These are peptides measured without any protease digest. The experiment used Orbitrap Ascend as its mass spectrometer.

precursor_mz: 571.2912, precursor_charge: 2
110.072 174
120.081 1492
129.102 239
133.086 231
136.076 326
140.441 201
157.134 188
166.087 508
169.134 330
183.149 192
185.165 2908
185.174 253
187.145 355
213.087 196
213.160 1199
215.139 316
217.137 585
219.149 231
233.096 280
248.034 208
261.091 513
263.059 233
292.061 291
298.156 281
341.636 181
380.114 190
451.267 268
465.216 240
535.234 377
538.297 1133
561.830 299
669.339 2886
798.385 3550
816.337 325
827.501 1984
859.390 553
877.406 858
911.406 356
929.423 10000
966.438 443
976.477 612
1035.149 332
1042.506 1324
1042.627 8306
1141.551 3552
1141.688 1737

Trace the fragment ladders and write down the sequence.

A precursor at m/z 571.2912 with charge 2+ means a neutral mass of 1140.568 Da.

Start at 19.018 (water plus a proton) and follow the y series from the C-terminus:
y? 451.267: +432.249 = an unresolved gap
y? 538.297: +87.030 = S
y? 669.339: +131.042 = M
y? 798.385: +129.046 = E
y? 929.423: +131.038 = M
y? 1042.506: +113.083 = L/I
Remaining mass between the last y ion and MH+: 99.07 = V

Result: VLMEMS{432.249}, incomplete where a mass is shown. L stands for leucine or isoleucine, which have the same mass.

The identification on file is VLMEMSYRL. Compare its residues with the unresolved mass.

Gap 432.249 -> YRL (432.249)
Whole peptide: calculated 1140.567 Da, measured 1140.568.

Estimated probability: 0.99
Peak labels: y7+ at 929.42 | y6+ at 798.39 | a2+ at 185.17 | y5+ at 669.34 | y8+ at 1042.51 | b2+ at 213.16 | y4+ at 538.30 | internal ME at 261.09 | y7-H2O+ at 911.41 | Y immonium at 136.08 | internal ME-CO at 233.10 | y3+ at 451.27 | y7++ at 465.22